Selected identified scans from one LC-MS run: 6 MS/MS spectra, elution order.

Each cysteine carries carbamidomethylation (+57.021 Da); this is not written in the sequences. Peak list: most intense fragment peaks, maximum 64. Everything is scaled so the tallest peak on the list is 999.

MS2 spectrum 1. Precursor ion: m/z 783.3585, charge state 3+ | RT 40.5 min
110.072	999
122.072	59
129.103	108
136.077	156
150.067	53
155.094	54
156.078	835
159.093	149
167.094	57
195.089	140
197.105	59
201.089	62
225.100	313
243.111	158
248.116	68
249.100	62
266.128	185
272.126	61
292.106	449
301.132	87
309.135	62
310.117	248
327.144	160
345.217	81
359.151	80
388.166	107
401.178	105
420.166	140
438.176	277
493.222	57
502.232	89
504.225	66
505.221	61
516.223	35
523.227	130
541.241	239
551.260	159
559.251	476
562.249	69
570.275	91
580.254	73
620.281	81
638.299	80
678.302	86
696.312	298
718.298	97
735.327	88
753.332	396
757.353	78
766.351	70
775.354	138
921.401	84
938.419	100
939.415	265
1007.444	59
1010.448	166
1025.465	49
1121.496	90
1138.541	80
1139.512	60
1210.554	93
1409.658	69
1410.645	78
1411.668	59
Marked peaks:
m/z 156.08: y1 +H
m/z 243.11: y2 +S
m/z 401.18: y4 +GT
m/z 502.23: y5 +T
m/z 559.25: y6 +G
m/z 696.31: y7 +H
m/z 753.33: y8 +G
m/z 939.42: y9 +W
m/z 1010.45: y10 +A
m/z 1410.65: y14
m/z 310.12: b3 +GDH
m/z 438.18: b4 +Q
m/z 551.26: b5 +L
m/z 638.30: b6 +S
m/z 775.35: b7 +H
m/z 938.42: b8 +Y
m/z 1138.54: b10 +SL
m/z 1409.66: b13 +AEA
m/z 225.10: y2-H2O
m/z 541.24: y6-H2O
m/z 678.30: y7-H2O
m/z 735.33: y8-H2O
m/z 292.11: b3-H2O
m/z 420.17: b4-H2O
m/z 620.28: b6-H2O
m/z 757.35: b7-H2O
m/z 921.40: b8-NH3
m/z 1007.44: b9-H2O
m/z 504.23: b9-H2O^2
m/z 167.09: int. GH-CO
m/z 195.09: int. GH
m/z 201.09: int. AE
m/z 266.13: int. HQ
m/z 272.13: int. AEA
m/z 301.13: int. HY
m/z 388.17: int. SHY
m/z 110.07: immonium H
m/z 136.08: immonium Y
m/z 159.09: immonium W
Top candidate: GDHQLSHYSLAEAWGHGTGTSH [99%]
Mods: none
Taxon: Homo sapiens
Stretches of unproven order: G1-H3, S9-L10, A11-E12, G19-T20

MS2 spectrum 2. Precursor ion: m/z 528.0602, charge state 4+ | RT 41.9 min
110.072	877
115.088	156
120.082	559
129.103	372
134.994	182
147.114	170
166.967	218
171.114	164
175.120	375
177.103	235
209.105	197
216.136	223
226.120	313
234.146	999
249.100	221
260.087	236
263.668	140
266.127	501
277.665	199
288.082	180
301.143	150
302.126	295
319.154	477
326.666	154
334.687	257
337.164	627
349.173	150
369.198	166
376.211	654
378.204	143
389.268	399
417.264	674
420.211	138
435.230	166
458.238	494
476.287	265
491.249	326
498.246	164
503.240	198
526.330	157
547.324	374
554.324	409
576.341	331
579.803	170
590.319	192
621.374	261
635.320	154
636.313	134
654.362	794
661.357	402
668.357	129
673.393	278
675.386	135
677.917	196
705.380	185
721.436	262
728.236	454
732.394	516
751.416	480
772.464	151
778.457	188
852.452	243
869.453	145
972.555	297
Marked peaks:
m/z 175.12: y1 +R
m/z 476.29: y4 +STL
m/z 547.32: y5 +A
m/z 675.39: y6 +Q
m/z 972.56: y9 +PSL
m/z 621.37: y11^2 +LR
m/z 677.92: y12^2 +I
m/z 721.44: y13^2 +S
m/z 778.46: y14^2 +N
m/z 417.26: b3 +RFL
m/z 554.32: b4 +H
m/z 277.67: b4^2
m/z 334.69: b5^2 +N
m/z 378.20: b6^2 +S
m/z 369.20: b6-H2O^2
m/z 389.27: a3
m/z 526.33: a4
m/z 110.07: immonium H
m/z 120.08: immonium F
Top candidate: RFLHNSILRPSLQASTLR [99%]
Mods: none
Taxon: Homo sapiens
Stretches of unproven order: R1-L3, L8-R9, P10-L12, S15-L17

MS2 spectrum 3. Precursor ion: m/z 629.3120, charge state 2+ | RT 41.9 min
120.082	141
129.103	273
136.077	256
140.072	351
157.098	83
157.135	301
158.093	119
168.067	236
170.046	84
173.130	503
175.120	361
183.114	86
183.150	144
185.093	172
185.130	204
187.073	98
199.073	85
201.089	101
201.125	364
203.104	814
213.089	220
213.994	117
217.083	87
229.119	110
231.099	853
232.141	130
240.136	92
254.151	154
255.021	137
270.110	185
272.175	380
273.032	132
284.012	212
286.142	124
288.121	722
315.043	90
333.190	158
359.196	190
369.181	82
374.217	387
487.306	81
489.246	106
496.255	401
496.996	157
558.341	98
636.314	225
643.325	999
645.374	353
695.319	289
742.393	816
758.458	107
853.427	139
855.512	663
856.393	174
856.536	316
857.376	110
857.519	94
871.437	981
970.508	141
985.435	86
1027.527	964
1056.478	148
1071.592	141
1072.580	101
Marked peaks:
m/z 175.12: y1 +R
m/z 232.14: y2 +G
m/z 333.19: y3 +T
m/z 496.26: y4 +Y
m/z 643.33: y5 +F
m/z 742.39: y6 +V
m/z 871.44: y7 +E
m/z 970.51: y8 +V
m/z 1027.53: y9 +G
m/z 231.10: b2 +TE
m/z 288.12: b3 +G
m/z 158.09: y1-NH3
m/z 853.43: y7-H2O
m/z 213.09: b2-H2O
m/z 270.11: b3-H2O
m/z 369.18: b4-H2O
m/z 203.10: a2
m/z 129.10: int. GV-CO
m/z 157.10: int. GV
m/z 187.07: int. EG
m/z 201.13: int. VE-CO
m/z 229.12: int. VE
m/z 286.14: int. EGV
m/z 120.08: immonium F
m/z 136.08: immonium Y
Top candidate: TEGVEVFYTGR [99%]
Mods: none
Taxon: Homo sapiens
Stretches of unproven order: T1-E2

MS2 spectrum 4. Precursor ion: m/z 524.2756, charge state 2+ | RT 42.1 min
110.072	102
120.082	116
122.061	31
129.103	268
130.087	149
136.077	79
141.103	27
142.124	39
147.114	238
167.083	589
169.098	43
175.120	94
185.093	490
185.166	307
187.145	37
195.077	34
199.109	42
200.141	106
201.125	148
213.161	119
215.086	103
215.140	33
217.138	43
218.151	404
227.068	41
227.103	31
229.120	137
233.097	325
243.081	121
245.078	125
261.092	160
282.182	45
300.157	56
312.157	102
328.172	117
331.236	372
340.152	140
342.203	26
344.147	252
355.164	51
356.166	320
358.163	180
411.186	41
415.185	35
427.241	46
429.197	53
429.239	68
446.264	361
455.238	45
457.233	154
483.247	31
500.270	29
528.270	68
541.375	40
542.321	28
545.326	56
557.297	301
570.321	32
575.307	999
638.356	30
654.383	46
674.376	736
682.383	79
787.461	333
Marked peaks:
m/z 147.11: y1 +K
m/z 218.15: y2 +A
m/z 331.24: y3 +I
m/z 446.26: y4 +D
m/z 575.31: y5 +E
m/z 674.38: y6 +V
m/z 787.46: y7 +L
m/z 261.09: b2 +Q[Deamidated]M
m/z 129.10: y1-H2O
m/z 130.09: y1-NH3
m/z 200.14: y2-H2O
m/z 201.13: y2-NH3
m/z 429.24: y4-NH3
m/z 557.30: y5-H2O
m/z 243.08: b2-H2O
m/z 356.17: b3-H2O
m/z 455.24: b4-H2O
m/z 233.10: a2
m/z 185.17: int. LV-CO
m/z 213.16: int. LV
m/z 227.07: int. ED-H2O
m/z 229.12: int. VE
m/z 245.08: int. ED
m/z 300.16: int. DIA
m/z 340.15: int. EDI-H2O
m/z 342.20: int. LVE
m/z 344.15: int. VED
m/z 358.16: int. EDI
m/z 429.20: int. EDIA
m/z 457.23: int. LVED
Top candidate: Q[Deamidated]MLVEDIAK [99%]
Mods: deamidation on Q1
Taxon: Homo sapiens
Stretches of unproven order: Q1-M2

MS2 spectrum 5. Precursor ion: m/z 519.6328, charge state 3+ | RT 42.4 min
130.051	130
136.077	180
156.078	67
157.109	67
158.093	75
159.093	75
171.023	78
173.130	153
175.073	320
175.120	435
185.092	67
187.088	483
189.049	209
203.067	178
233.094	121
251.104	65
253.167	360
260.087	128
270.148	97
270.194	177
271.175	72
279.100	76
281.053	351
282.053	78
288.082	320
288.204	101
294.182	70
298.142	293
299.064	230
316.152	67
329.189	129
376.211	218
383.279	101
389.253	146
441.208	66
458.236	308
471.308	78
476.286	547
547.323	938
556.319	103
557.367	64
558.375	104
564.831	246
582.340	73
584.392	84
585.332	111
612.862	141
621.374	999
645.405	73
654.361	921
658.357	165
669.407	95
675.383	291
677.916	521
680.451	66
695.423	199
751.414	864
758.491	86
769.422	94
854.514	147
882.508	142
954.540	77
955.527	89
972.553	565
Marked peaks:
m/z 175.12: y1 +R
m/z 288.20: y2 +L
m/z 389.25: y3 +T
m/z 476.29: y4 +S
m/z 547.32: y5 +A
m/z 675.38: y6 +Q
m/z 972.55: y9 +PSL
m/z 564.83: y10^2 +R
m/z 621.37: y11^2 +L
m/z 677.92: y12^2 +I
m/z 203.07: b2 +N[Deamidated]S
m/z 316.15: b3 +I
m/z 769.42: b7
m/z 882.51: b8 +L
m/z 157.11: y1-H2O
m/z 158.09: y1-NH3
m/z 270.19: y2-H2O
m/z 271.18: y2-NH3
m/z 658.36: y6-NH3
m/z 329.19: y6-H2O^2
m/z 954.54: y9-H2O
m/z 955.53: y9-NH3
m/z 556.32: y10-NH3^2
m/z 612.86: y11-NH3^2
m/z 669.41: y12-NH3^2
m/z 298.14: b3-H2O
m/z 751.41: b7-H2O
m/z 376.21: b7-H2O^2
m/z 175.07: a2
m/z 854.51: a8
m/z 185.09: int. PS
m/z 383.28: int. ILR
Top candidate: N[Deamidated]SILRPSLQASTLR [99%]
Mods: deamidation on N1
Taxon: Homo sapiens
Stretches of unproven order: N1-S2, P6-S7

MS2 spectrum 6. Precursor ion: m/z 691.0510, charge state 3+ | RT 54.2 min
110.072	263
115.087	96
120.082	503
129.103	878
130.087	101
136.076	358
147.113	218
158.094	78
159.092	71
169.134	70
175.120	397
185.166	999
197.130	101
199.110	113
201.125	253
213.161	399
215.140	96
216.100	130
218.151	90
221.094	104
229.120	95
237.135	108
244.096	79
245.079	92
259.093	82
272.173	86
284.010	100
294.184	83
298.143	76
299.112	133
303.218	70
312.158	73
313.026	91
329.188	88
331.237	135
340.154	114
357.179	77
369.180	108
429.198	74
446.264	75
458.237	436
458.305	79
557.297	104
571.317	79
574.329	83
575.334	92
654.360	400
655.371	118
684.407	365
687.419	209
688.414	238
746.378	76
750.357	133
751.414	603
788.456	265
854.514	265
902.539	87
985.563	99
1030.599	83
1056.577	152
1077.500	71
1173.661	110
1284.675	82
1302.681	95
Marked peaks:
m/z 147.11: y1 +K
m/z 218.15: y2 +A
m/z 331.24: y3 +L
m/z 446.26: y4 +D
m/z 574.33: y5 +Q
m/z 687.42: y6 +L
m/z 788.46: y7 +T
m/z 1173.66: y11
m/z 1302.68: y12 +E
m/z 751.41: y14^2 +AK
m/z 213.16: b2 +LV
m/z 129.10: y1-H2O
m/z 130.09: y1-NH3
m/z 201.13: y2-NH3
m/z 557.30: y5-NH3
m/z 1284.68: y12-H2O
m/z 185.17: a2
m/z 357.18: int. LQD
m/z 429.20: int. EDIA
Top candidate: LVEDIAKEGSQLTLQDLAK [99%]
Mods: none
Taxon: Homo sapiens
Stretches of unproven order: L1-V2, E3-I5, A6-K7, G9-L12

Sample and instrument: Taxon: Homo sapiens. Peptides were fragmented with HCD.